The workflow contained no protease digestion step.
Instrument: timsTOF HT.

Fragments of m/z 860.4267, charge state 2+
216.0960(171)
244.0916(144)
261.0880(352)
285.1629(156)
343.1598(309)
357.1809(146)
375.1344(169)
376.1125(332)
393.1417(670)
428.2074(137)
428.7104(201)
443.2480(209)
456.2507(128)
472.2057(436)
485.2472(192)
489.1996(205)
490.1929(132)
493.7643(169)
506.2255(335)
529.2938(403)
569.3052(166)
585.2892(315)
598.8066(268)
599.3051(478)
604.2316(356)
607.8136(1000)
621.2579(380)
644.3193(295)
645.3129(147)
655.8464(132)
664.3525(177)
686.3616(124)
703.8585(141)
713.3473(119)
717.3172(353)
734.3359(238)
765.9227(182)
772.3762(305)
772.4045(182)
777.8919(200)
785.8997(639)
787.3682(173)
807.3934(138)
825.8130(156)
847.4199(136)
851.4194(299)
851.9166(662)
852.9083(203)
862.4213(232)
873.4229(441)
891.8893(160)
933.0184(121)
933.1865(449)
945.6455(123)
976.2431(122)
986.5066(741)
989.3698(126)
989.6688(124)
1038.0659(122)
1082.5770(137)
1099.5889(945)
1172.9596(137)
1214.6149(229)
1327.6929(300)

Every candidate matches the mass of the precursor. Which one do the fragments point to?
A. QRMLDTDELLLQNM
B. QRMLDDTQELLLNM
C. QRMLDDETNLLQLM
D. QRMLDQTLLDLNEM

QRMLDQTLLDLNEM, labeled D. How many b and y ions match? 4 for A, 4 for B, 4 for C and 18 for D.

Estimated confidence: 99%
Annotation: 393.14 y(3)+, 506.23 y(4)+, 621.26 y(5)+, 734.34 y(6)+, 847.42 y(7)+, 285.16 b(2)+, 529.29 b(4)+, 644.32 b(5)+, 772.38 b(6)+, 873.42 b(7)+, 986.51 b(8)+, 493.76 b(8)++, 1099.59 b(9)+, 1214.61 b(10)+, 607.81 b(10)++, 1327.69 b(11)+, 664.35 b(11)++, 785.90 b(13)++, 261.09 y(2)-H2O+, 375.13 y(3)-H2O+, 376.11 y(3)-NH3+, 489.20 y(4)-NH3+, 604.23 y(5)-NH3+, 717.32 y(6)-NH3+, 428.21 b(7)-H2O++, 485.25 b(8)-NH3++, 1082.58 b(9)-NH3+, 598.81 b(10)-H2O++, 599.31 b(10)-NH3++, 655.85 b(11)-NH3++, 851.42 prec-H2O++, 851.92 prec-NH3++, 216.10 int DQ-CO, 244.09 int DQ, 343.16 int DLN, 443.25 int TLLD, 472.21 int DLNE